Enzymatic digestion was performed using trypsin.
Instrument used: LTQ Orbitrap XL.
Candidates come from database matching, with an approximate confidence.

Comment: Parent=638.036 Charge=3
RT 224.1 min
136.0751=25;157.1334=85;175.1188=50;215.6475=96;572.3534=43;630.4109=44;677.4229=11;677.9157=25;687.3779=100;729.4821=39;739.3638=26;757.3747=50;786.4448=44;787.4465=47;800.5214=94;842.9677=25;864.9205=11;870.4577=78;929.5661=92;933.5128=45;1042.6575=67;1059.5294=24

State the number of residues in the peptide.
Peptide length = 17 residues.

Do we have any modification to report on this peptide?
No reportable modification.

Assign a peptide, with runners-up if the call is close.
VKDTDPTILEAVLEKLK, 99%

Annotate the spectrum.
y5 at 630.4109, y6 at 729.4821, y7 at 800.5214, y8 at 929.5661, y9 at 1042.6575, y12^2 at 677.4229, y15^2 at 842.9677, b7 at 757.3747, b8 at 870.4577, b7-18 at 739.3638

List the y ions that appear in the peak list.
y5, y6, y7, y8, y9, y12 and y15.

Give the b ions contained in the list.
b7 and b8.